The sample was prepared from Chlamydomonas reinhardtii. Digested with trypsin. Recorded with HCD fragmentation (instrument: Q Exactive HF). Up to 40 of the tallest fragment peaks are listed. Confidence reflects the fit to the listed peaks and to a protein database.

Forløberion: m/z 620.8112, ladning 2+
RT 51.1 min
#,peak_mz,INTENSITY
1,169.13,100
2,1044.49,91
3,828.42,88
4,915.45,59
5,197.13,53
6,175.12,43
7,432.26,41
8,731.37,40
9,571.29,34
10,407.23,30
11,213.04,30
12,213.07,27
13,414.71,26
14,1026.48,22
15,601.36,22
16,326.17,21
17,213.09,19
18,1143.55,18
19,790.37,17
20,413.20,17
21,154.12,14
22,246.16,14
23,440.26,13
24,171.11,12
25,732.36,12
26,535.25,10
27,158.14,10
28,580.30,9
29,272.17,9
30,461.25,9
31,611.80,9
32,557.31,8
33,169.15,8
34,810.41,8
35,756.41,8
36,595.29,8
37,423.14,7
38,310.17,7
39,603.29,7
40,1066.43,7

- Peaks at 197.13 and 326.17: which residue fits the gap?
  The step is 129.04; glutamate (E) has residue mass 129.04 and matches it.

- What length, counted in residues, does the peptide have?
  Its length is 12 residues.

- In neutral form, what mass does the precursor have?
  1239.608 Da, obtained as 2 × (m/z − 1.00728).

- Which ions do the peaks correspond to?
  {"169.13": "a2", "1044.49": "y10", "828.42": "y8", "915.45": "y9", "197.13": "b2", "175.12": "y1", "432.26": "y4", "731.37": "y7", "414.71": "y8++", "1026.48": "y10-H2O", "326.17": "b3", "413.20": "b4", "171.11": "internal GI", "810.41": "y8-H2O"}

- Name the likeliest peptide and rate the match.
  PVESPPSDGISR
Match probability: 99%